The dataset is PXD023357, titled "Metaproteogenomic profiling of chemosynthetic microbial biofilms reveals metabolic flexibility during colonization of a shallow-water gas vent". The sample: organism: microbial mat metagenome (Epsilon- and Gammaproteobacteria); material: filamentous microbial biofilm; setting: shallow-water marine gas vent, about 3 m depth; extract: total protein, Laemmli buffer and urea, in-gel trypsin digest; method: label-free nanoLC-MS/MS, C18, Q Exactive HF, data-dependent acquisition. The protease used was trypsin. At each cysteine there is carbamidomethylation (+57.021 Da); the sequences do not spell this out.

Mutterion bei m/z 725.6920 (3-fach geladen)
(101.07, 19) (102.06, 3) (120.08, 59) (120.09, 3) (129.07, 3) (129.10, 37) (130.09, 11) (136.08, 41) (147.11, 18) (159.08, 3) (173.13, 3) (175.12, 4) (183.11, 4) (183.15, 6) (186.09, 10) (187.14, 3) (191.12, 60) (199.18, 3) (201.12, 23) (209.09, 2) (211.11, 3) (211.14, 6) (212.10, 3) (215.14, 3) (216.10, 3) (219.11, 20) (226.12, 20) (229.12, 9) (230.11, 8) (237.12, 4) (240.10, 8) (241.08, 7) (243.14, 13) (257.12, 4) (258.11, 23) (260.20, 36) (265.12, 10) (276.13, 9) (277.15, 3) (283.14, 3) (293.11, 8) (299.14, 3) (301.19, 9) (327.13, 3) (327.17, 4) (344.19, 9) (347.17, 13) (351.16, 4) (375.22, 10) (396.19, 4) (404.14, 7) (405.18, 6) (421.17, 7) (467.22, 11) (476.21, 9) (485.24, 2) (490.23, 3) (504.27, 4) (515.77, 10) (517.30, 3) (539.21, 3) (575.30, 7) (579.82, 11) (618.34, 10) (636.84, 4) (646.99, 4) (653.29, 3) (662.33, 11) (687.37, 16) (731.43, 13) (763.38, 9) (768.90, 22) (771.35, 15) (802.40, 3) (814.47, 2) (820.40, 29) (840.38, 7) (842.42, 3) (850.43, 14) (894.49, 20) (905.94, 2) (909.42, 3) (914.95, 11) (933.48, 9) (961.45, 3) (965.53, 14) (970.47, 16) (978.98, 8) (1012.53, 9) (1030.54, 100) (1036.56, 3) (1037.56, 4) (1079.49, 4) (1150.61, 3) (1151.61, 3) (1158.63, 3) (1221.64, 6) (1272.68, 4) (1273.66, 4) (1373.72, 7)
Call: AFQEYYTNKPLGSATEDLK
Confidence in the match: secure, 98%
Modified residues: none; Bond coverage: 15 of 18; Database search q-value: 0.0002; Stretches of unproven order: A1-F2, S13-T15
Peaks accounted for:
mz,ion
147.11,y1+
260.20,y2+
375.22,y3+
504.27,y4+
763.38,y7+
820.40,y8+
933.48,y9+
1030.54,y10+
515.77,y10++
1158.63,y11+
579.82,y11++
1272.68,y12+
636.84,y12++
1373.72,y13+
687.37,y13++
768.90,y14++
850.43,y15++
914.95,y16++
978.98,y17++
219.11,b2+
347.17,b3+
476.21,b4+
129.10,y1-H2O+
130.09,y1-NH3+
802.40,y8-H2O+
1012.53,y10-H2O+
905.94,y16-H2O++
970.47,y17-NH3++
191.12,a2+
159.08,int SA
183.15,int PL-CO
201.12,int DL-CO
211.14,int PL
216.10,int TN
229.12,int DL
230.11,int QE-CO
237.12,int YT-CO
240.10,int QE-H2O
243.14,int NK
258.11,int QE
265.12,int YT
276.13,int FQ
293.11,int EY
299.14,int YY-CO
327.13,int YY
344.19,int TNK
405.18,int FQE
421.17,int QEY
101.07,imm Q
102.06,imm E
120.08,imm F
136.08,imm Y